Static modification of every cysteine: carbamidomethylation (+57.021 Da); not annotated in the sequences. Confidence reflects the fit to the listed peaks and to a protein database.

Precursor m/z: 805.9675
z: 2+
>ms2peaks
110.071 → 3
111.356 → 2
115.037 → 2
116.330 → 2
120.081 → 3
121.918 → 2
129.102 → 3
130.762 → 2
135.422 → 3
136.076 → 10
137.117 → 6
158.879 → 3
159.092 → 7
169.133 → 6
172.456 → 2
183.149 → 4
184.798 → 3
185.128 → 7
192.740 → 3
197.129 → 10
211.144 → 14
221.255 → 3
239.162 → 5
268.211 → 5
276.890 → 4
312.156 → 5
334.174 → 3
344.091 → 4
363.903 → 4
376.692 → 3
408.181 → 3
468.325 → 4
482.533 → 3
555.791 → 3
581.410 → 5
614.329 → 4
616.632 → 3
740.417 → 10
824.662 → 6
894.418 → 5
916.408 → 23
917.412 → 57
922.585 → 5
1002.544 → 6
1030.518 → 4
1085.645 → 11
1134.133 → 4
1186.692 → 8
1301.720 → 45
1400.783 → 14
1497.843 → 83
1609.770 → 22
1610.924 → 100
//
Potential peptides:
* IPVDTYNNILTVLK[+8.0142] [99%]
Molecular formula: C68[13C]6H123N15[15N]2O22
Matched intensity: 60%
Backbone bonds with an ion: 9 of 13
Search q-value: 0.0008
Organism: Homo sapiens
Precursor neutral mass: 1609.920 Da
Residues whose order the peaks leave open: N7-I9, T11-V12, L13-K14
Fragment ions:
136.076,Imm-Y
137.117,y1-18
183.149,a2
211.144,b2
268.211,y2
312.156,internal-PVD
468.325,y4
581.410,y5
740.417,y13-18^2
922.585,y8
1030.518,b9
1085.645,y9
1186.692,y10
1301.720,y11
1400.783,y12
1497.843,y13
1610.924,parent

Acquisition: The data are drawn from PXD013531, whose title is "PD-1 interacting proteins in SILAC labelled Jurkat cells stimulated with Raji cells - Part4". Sample organism: Homo sapiens. The sample: strain: Jurkat T cells with heavy-labelled Raji B cells; material: PD-1-OST affinity-purified complexes from cell lysate; extract: Strep-Tactin affinity purification. Protease used: trypsin. MS/MS acquired on Orbitrap Fusion Lumos. Peaks come from MaxQuant's processed lists, in which most multiply charged fragments are given as 1+.